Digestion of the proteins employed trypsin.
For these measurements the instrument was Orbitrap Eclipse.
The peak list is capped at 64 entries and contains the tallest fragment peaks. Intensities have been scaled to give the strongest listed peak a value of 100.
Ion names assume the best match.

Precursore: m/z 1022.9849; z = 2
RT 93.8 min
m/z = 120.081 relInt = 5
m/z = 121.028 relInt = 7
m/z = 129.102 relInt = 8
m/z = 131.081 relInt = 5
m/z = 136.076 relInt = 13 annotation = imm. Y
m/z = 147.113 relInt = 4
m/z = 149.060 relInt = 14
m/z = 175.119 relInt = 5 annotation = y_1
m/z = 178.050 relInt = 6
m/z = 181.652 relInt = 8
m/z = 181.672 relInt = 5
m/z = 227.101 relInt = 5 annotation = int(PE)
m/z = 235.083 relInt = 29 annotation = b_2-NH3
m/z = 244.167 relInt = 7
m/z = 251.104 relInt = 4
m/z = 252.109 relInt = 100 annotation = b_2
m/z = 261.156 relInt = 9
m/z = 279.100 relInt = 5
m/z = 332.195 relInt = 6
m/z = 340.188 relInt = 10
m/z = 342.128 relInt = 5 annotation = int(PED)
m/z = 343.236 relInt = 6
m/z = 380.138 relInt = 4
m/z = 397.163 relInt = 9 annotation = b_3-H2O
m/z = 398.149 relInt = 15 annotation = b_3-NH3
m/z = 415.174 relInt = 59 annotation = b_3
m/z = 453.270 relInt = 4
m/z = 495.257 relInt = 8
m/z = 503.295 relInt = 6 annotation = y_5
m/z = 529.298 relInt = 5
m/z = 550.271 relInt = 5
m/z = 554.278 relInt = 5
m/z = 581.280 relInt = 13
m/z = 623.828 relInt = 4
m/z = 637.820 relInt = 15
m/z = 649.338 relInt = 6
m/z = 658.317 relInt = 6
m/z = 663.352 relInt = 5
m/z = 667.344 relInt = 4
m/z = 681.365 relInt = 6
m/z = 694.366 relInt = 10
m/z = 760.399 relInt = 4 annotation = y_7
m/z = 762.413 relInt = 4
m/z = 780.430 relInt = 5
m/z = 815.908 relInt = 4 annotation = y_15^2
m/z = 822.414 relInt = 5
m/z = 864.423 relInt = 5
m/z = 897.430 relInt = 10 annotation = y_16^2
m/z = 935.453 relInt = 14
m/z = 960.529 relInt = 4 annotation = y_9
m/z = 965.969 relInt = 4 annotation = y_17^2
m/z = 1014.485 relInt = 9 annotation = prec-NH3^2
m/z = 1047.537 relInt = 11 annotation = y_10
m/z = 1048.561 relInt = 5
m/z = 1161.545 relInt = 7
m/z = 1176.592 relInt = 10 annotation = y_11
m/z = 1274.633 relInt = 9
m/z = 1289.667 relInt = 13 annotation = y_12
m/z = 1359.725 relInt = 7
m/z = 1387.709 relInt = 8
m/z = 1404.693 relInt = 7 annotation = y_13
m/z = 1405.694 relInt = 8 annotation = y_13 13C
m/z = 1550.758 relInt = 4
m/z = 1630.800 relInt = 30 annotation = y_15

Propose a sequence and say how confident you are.
NHYPEDIESTVQEITGGR
Probability: 99%
Probably mixed in: RHPYFYAPELLYYANK (2+), giving y_1 147.113, y_2 261.156, y_3 332.195, y_4 495.257, y_5 658.317, b_6 864.423, b_7 935.453, b_9 1161.545, b_10 1274.633